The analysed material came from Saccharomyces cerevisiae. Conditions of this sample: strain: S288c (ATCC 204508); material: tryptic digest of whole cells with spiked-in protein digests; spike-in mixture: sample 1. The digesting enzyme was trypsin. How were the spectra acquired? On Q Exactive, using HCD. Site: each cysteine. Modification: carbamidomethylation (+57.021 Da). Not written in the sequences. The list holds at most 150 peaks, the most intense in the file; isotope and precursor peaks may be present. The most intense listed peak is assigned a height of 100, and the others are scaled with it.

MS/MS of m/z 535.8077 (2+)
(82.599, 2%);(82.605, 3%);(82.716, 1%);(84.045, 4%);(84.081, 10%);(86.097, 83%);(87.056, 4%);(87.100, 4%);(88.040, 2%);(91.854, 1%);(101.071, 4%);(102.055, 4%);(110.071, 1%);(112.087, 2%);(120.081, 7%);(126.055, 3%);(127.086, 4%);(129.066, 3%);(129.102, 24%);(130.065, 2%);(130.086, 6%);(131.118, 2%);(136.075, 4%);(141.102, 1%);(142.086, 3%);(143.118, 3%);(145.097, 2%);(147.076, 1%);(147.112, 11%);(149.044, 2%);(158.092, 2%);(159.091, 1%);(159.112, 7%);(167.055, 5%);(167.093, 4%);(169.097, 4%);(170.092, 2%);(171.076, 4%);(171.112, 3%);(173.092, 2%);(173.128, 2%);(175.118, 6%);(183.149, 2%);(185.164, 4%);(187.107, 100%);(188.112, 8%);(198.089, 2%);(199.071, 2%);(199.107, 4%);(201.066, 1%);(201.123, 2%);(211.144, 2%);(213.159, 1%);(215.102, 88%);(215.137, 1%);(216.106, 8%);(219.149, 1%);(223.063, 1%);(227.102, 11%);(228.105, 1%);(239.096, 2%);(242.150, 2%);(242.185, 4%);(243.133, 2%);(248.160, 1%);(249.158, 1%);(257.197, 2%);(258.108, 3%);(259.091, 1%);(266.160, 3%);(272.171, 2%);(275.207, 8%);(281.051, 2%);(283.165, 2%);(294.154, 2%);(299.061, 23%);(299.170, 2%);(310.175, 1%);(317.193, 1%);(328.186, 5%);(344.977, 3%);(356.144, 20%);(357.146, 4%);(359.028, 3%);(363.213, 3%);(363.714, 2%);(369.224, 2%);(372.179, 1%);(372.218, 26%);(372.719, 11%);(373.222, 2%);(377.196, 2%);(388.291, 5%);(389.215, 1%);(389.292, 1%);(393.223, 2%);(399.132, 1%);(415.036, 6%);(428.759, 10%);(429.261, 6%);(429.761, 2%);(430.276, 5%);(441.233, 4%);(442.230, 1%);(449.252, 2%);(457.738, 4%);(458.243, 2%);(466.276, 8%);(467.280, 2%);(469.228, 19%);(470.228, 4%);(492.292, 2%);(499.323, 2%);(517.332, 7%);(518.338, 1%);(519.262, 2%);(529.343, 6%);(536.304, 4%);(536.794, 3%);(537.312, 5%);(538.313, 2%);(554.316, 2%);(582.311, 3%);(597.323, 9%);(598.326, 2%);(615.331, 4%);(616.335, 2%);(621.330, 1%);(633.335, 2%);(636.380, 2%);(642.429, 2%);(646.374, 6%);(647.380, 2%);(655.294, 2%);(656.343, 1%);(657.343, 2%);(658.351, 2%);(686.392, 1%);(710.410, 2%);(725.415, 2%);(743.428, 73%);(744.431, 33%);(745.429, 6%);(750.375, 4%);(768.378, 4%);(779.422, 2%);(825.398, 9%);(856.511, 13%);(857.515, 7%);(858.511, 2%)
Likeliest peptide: DVLPEELKK - firm
Modifications: none; Chemical formula: C48H83N11O16; Theoretical neutral mass: 1069.6019 Da; Explained intensity: 72%; Bonds covered: 7 of 8; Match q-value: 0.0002; Source protein: Threonine synthase (THR4, P16120); Location: 474-482; Order taken from the database: D1-V2
Fragment ions:
mz,ion
84.045,imm E-H2O
84.081,imm K-NH3
86.097,imm L/I
87.100,imm L/I iso1
88.040,a1
102.055,imm E
129.102,y1-H2O
130.086,y1-NH3
147.112,y1
183.149,internal LP-CO
185.164,internal VL-CO
187.107,a2
188.112,a2 iso1
199.107,internal PE-CO
211.144,internal LP
213.159,internal VL
215.102,b2
215.137,internal EL-CO
216.106,b2 iso1
227.102,internal PE
228.105,internal PE iso1
242.185,internal LK
243.133,internal EL
257.197,y2-H2O
259.091,internal EE
275.207,y2
310.175,b3-H2O
328.186,b3
356.144,internal PEE
357.146,internal PEE iso1
363.213,y6-H2O++
363.714,y6-H2O++ iso1
372.218,y6++
372.719,y6++ iso1
373.222,y6++ iso2
388.291,y3
389.292,y3 iso1
428.759,y7++
429.261,y7++ iso1
429.761,y7++ iso2
469.228,internal LPEE
470.228,internal LPEE iso1
499.323,y4-H2O
517.332,y4
518.338,y4 iso1
597.323,internal PEELK
598.326,internal PEELK iso1
646.374,y5
647.380,y5 iso1
725.415,y6-H2O
743.428,y6
744.431,y6 iso1
745.429,y6 iso2
856.511,y7
857.515,y7 iso1
858.511,y7 iso2